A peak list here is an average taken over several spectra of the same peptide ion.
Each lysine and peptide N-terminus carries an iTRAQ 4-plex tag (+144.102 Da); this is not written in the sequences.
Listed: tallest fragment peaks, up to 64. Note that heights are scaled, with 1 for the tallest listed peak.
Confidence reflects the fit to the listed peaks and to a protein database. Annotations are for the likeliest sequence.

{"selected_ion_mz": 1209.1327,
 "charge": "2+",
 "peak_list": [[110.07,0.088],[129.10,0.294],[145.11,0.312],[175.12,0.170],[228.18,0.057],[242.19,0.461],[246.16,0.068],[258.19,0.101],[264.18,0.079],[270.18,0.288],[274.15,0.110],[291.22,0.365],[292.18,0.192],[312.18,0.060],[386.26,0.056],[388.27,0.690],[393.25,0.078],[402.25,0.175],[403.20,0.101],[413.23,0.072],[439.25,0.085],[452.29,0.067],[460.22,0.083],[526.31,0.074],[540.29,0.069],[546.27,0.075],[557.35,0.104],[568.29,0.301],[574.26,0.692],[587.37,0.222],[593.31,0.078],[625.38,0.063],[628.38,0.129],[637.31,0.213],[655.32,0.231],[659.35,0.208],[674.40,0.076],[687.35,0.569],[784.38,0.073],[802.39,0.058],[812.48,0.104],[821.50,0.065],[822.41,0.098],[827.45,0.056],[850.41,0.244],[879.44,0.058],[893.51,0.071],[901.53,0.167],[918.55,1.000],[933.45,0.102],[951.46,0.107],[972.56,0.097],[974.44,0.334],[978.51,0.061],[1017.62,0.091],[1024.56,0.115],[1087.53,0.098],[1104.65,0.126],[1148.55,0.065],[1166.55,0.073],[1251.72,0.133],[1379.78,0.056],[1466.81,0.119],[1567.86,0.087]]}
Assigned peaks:
m/z 110.07: imm H
m/z 145.11: cleaved tag
m/z 175.12: y1
m/z 246.16: a1
m/z 274.15: b1
m/z 312.18: y2
m/z 393.25: int VPPV
m/z 403.20: b2
m/z 413.23: y3
m/z 460.22: b3
m/z 526.31: y4
m/z 546.27: a4
m/z 574.26: b4
m/z 625.38: y5
m/z 659.35: a5
m/z 687.35: b5
m/z 821.50: y7
m/z 822.41: a6
m/z 850.41: b6
m/z 901.53: y8-NH3
m/z 918.55: y8
m/z 933.45: b7-H2O
m/z 951.46: b7
m/z 1017.62: y9
m/z 1104.65: y10
m/z 1166.55: b9
m/z 1251.72: y11
m/z 1379.78: y12
m/z 1466.81: y13
m/z 1567.86: y14
Peptide: EEGNLYTSQFSVPPVVLTHR, probability 0.99
Mods: only the fixed ones
Elemental formula: C106[13C]3H169N28[15N]O33
Monoisotopic mass: 2416.2509 Da
Matched intensity: 49%
Protein: Merozoite surface protein P38 (PFS38, Q8I423)
Organism: Plasmodium falciparum
Order taken from the database: P14-V15

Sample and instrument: The sample originates from Plasmodium falciparum. Fragmented by HCD.